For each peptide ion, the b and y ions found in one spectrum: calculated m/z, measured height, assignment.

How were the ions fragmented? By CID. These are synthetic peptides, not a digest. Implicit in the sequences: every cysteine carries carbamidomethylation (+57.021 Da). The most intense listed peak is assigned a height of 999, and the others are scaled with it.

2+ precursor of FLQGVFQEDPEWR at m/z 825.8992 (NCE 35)
261.160	20	b2+
361.198	80	y2+
389.218	80	b3+
416.185	20	y6++
446.240	40	b4+
490.241	20	y3+
545.308	210	b5+
553.749	10	y8++
587.294	809	y4+
692.377	130	b6+
695.823	440	y11++
702.321	290	y5+
752.365	40	y12++
831.363	40	y6+
949.478	150	b8+
959.422	270	y7+
1064.505	370	b9+
1106.490	999	y8+
1205.559	60	y9+
1262.580	290	y10+
1290.600	50	b11+
1390.639	20	y11+
1476.679	60	b12+

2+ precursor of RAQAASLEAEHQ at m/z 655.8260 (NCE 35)
284.135	80	y2+
413.178	10	y3+
414.222	20	b8++
449.741	20	b9++
484.215	70	y4+
498.278	30	b5+
514.262	10	b10++
582.791	999	b11++
585.310	30	b6+
613.258	20	y5+
698.394	60	b7+
726.342	10	y6+
813.374	20	y7+
827.437	200	b8+
898.474	130	b9+
1027.517	569	b10+
1164.576	20	b11+

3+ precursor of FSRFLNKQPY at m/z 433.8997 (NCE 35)
182.081	147	y1+
235.108	44	b2+
279.134	455	y2+
325.169	59	y5++
326.184	206	b5++
381.711	44	y6++
383.206	73	b6++
391.209	103	b3+
407.193	88	y3+
447.253	88	b7++
511.283	426	b8++
533.296	309	y8++
535.287	220	y4+
538.277	59	b4+
559.809	617	b9++
576.812	999	y9++
649.330	441	y5+
651.361	147	b5+
765.404	44	b6+
893.499	73	b7+

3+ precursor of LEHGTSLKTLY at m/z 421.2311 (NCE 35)
182.081	340	y1+
243.134	10	b2+
269.635	20	b5++
295.165	30	y2+
313.151	10	b6++
319.200	30	y5++
362.716	40	y6++
369.693	20	b7++
380.193	20	b3+
396.213	10	y3+
413.239	30	y7++
433.740	50	b8++
484.264	70	b9++
510.280	30	y9++
524.308	200	y4+
538.262	40	b5+
540.806	999	b10++
574.801	50	y10++
625.294	50	b6+
637.392	60	y5+
724.424	40	y6+
738.378	30	b7+
866.473	20	b8+

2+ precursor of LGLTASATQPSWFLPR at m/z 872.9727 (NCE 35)
272.172	100	y2+
284.197	20	b3+
385.245	140	b4+
456.282	50	b5+
515.777	40	y8++
532.324	130	y4+
543.314	60	b6+
566.301	30	y9++
614.351	110	b7+
645.336	40	y11++
680.854	50	y12++
715.398	90	b8+
718.404	100	y5+
731.378	40	y13++
787.920	50	y14++
805.436	70	y6+
816.431	90	y15++
843.457	440	b9+
902.488	999	y7+
940.510	20	b10+
1027.542	10	b11+
1030.547	200	y8+
1131.595	320	y9+
1202.632	150	y10+
1213.621	70	b12+
1289.664	210	y11+
1360.690	120	b13+
1473.774	90	b14+
1570.826	30	b15+

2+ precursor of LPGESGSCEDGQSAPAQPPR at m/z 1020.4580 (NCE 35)
369.224	420	y3+
397.208	20	b4+
497.283	70	y4+
568.320	30	y5+
665.373	999	y6+
706.815	10	y13++
736.410	260	y7+
822.358	40	y16++
823.442	300	y8+
886.879	30	y17++
915.390	50	y18++
917.367	60	b9+
951.501	70	y9+
963.916	390	y19++
1008.522	420	y10+
1032.394	230	b10+
1089.415	20	b11+
1123.549	110	y11+
1217.474	110	b12+
1252.592	70	y12+
1304.506	50	b13+
1375.543	310	b14+
1412.622	100	y13+
1499.654	30	y14+
1543.633	40	b16+
1556.676	50	y15+
1643.708	90	y16+
1671.692	350	b17+
1829.772	20	y18+